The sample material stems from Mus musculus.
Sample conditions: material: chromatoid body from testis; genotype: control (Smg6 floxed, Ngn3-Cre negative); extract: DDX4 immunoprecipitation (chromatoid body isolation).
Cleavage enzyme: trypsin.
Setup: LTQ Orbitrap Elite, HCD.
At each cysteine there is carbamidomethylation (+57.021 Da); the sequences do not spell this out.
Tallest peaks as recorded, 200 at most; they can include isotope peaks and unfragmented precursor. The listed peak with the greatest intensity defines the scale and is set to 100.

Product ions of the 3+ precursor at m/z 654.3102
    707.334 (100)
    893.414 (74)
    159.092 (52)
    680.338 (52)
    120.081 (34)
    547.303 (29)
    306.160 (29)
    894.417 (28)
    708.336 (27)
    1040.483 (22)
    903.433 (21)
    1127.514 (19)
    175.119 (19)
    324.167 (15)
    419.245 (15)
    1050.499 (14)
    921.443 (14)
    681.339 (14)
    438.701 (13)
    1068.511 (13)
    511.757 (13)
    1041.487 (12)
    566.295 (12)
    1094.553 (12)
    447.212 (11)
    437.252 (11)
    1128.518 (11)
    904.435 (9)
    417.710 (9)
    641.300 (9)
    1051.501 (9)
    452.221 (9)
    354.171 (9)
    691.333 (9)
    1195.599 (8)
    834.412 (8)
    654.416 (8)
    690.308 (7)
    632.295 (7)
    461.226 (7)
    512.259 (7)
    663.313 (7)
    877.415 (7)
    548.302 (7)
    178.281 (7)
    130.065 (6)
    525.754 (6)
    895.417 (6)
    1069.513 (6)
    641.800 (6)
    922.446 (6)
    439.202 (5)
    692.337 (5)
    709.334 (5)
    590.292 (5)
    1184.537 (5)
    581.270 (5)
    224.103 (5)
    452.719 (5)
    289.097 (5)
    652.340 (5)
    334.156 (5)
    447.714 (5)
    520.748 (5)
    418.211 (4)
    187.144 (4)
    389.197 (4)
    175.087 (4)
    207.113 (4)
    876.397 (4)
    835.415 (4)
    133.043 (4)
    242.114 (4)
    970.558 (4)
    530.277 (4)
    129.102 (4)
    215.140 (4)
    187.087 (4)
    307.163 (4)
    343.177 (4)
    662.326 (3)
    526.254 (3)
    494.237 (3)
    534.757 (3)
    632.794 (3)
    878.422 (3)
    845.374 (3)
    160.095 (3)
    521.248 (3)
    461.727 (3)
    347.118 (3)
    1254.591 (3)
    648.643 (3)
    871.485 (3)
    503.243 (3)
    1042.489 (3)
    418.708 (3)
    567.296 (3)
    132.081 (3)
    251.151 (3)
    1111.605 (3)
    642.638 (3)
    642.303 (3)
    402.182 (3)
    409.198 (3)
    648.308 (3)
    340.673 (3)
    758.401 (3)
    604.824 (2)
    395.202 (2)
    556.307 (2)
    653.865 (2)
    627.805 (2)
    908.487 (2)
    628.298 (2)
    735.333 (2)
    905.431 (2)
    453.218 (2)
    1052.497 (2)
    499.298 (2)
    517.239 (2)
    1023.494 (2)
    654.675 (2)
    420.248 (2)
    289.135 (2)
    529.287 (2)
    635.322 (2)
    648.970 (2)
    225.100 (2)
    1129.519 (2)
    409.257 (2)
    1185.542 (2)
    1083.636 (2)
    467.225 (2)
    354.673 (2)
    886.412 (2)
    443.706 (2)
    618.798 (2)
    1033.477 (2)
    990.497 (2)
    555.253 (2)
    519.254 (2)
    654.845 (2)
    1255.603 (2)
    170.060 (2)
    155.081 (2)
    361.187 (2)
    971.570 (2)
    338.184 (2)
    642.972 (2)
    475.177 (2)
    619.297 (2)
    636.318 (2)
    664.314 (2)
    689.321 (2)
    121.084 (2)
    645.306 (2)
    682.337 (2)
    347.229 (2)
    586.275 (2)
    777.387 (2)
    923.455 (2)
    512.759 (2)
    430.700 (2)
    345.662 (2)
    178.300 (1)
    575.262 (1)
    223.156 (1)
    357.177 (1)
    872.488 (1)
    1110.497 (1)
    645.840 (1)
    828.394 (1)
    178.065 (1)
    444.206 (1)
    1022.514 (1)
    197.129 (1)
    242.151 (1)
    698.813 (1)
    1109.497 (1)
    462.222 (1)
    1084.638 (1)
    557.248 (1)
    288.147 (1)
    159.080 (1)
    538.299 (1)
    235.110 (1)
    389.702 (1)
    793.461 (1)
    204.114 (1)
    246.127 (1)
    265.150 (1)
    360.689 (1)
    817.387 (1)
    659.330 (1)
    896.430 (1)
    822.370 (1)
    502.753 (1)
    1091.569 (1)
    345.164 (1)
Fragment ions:
mz,ion
175.119,y1 +R
306.160,y2 +M
419.245,y3 +L
547.303,y4 +Q
707.334,y5 +C
354.171,y5 2+
893.414,y6 +W
447.212,y6 2+
1040.483,y7 +F
520.748,y7 2+
1127.514,y8 +S
1184.537,y9 +G
641.300,y10 2+ +P
324.167,b3 +VSH
437.252,b4 +I
566.295,b5 +E
680.338,b6 +N
340.673,b6 2+
777.387,b7 +P
389.197,b7 2+
834.412,b8 +G
417.710,b8 2+
921.443,b9 +S
461.226,b9 2+
1068.511,b10 +F
534.757,b10 2+
1254.591,b11 +W
627.805,b11 2+
828.394,b14 2+ +CQL
289.135,y2-NH3
530.277,y4-NH3
690.308,y5-NH3
438.701,y6-NH3 2+
1109.497,y8-H2O
1110.497,y8-NH3
555.253,y8-H2O 2+
632.295,y10-H2O 2+
689.321,y11-H2O 2+
662.326,b6-H2O
663.313,b6-NH3
817.387,b8-NH3
409.198,b8-NH3 2+
903.433,b9-H2O
452.221,b9-H2O 2+
1050.499,b10-H2O
525.754,b10-H2O 2+
618.798,b11-H2O 2+
698.813,b12-H2O 2+
409.257,a4
538.299,a5
652.340,a6
648.308,parent-H2O 3+
155.081,int PG
207.113,int SF-CO
223.156,int HI-CO
224.103,int PGS-H2O
225.100,int SH
235.110,int SF
242.114,int PGS
242.151,int QL
251.151,int HI
289.097,int CQ
334.156,int FW
338.184,int SHI
347.118,int WC
357.177,int IEN
402.182,int CQL
467.225,int SHIE
475.177,int WCQ
494.237,int HIEN
575.262,int PGSFW
120.081,F immonium
133.043,C(cam) immonium
159.092,W immonium
121.084,F immonium iso1
160.095,W immonium iso1
307.163,y2 iso1
354.673,y5 2+ iso1
389.702,b7 2+ iso1
418.211,b8 2+ iso1
420.248,y3 iso1
439.202,y6-NH3 2+ iso1
447.714,y6 2+ iso1
452.719,b9-H2O 2+ iso1
453.218,b9-H2O 2+ iso2
461.727,b9 2+ iso1
521.248,y7 2+ iso1
526.254,b10-H2O 2+ iso1
548.302,y4 iso1
567.296,b5 iso1
619.297,b11-H2O 2+ iso1
632.794,y10-H2O 2+ iso1
641.800,y10 2+ iso1
642.303,y10 2+ iso2
648.643,parent-H2O 3+ iso1
664.314,b6-NH3 iso1
681.339,b6 iso1
682.337,b6 iso2
708.336,y5 iso1
709.334,y5 iso2
835.415,b8 iso1
894.417,y6 iso1
895.417,y6 iso2
904.435,b9-H2O iso1
905.431,b9-H2O iso2
922.446,b9 iso1
923.455,b9 iso2
1041.487,y7 iso1
1042.489,y7 iso2
1051.501,b10-H2O iso1
1052.497,b10-H2O iso2
1069.513,b10 iso1
1128.518,y8 iso1
1129.519,y8 iso2
1185.542,y9 iso1
1255.603,b11 iso1
Putative IDs: {"VSHIENPGSFWCQLMR": "very strong, 99%"}
Modifications: only the fixed ones
Elemental formula: C86H129N25O24S2
Theoretical neutral mass: 1959.9084 Da
Backbone bonds with an ion: 13 of 15
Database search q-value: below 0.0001
Species: Mus musculus
Neutral mass: 1959.909 Da
Order taken from the database: V1-H3